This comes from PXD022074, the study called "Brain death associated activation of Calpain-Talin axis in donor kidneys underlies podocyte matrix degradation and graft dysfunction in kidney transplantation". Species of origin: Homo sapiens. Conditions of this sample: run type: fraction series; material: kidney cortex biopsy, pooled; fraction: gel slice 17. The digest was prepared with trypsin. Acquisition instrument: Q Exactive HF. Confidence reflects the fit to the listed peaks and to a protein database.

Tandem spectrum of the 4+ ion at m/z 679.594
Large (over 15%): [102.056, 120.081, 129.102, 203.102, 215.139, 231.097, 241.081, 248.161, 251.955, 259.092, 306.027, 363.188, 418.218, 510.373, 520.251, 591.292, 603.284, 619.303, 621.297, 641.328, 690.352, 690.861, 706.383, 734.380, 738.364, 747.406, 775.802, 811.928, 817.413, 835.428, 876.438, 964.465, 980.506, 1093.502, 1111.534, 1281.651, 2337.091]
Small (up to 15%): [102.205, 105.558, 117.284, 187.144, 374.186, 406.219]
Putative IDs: {"FRSETITEEELVGLMNKFVEDTK": "confident"}
Modifications: none
Calculated mass: 2714.3473 Da
Explained intensity: 87%
Protein match: Carbonyl reductase [NADPH] 1 (CBR1, P16152)
Neutral mass: 2714.347 Da
Residues the ladder does not order: F1-E4, G13-L14, N16-K17, V19-E20, T22-K23
Fragment assignments: imm E (102.056), imm F (120.081), y1-H2O (129.102), int TI-CO (187.144), int ET-CO (203.102), int TI (215.139), int ET (231.097), int EE-H2O (241.081), y2 (248.161), int EE (259.092), y3 (363.188), b3-NH3 (374.186), b7(2+) (418.218), b4 (520.251), y5 (591.292), b5-H2O (603.284), b5 (621.297), y11(2+) (641.328), y12(2+) (690.861), a6 (706.383), b6 (734.380), y6 (738.364), y13(2+) (747.406), y14(2+) (811.928), b7-H2O (817.413), b7 (835.428), y15(2+) (876.438), b8 (964.465), y8 (980.506), b9 (1093.502), y9 (1111.534), y11 (1281.651)